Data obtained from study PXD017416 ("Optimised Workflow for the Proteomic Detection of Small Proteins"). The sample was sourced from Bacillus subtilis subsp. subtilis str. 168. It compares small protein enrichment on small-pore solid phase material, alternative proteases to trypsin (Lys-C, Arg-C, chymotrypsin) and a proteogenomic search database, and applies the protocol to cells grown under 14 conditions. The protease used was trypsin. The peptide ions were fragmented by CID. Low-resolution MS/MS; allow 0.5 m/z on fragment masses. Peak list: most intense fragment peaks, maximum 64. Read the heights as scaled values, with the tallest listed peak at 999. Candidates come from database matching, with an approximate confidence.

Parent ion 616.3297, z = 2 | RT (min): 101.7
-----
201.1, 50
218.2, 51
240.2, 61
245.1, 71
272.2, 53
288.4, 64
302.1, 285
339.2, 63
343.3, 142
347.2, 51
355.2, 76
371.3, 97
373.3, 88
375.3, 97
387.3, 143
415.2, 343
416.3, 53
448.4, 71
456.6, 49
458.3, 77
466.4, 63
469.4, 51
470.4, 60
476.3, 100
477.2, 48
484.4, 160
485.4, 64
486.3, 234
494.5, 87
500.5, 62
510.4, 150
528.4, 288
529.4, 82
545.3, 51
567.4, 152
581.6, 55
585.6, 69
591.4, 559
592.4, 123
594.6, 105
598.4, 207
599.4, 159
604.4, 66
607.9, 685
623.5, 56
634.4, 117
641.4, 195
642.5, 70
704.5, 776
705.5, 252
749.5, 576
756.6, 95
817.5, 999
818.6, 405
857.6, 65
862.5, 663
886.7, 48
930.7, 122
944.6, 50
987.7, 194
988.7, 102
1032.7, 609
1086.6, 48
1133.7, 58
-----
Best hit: DEGLLLDTSIR
Conf.: almost certain, 99%
Also possible: nothing close
PTMs: none
Theoretical neutral mass: 1230.6456 Da
Mass error: -0.6 ppm
Intensity explained: 53%
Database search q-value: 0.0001
Protein match: Ribose import ATP-binding protein RbsA (rbsA, P36947)
Protein positions: 337-347
Neutral mass: 1230.645 Da
Residues whose order the peaks leave open: D1-E2, I10-R11
Annotation: 817.5 -> y7, 704.5 -> y6, 591.4 -> y5, 818.6 -> y7 M+1, 415.2 -> b4, 528.4 -> b5, 302.1 -> b3, 705.5 -> y6 M+1, 641.4 -> b6, 987.7 -> y9, 510.4 -> b5-H2O, 387.3 -> a4, 592.4 -> y5 M+1, 930.7 -> y8, 988.7 -> y9 M+1, 476.3 -> y4, 375.3 -> y3, 756.6 -> b7, 494.5 -> y9(2+), 529.4 -> b5 M+1, 458.3 -> y4-H2O, 245.1 -> b2, 642.5 -> b6 M+1, 857.6 -> b8, 288.4 -> y2, 623.5 -> b6-H2O, 416.3 -> b4 M+1, 944.6 -> b9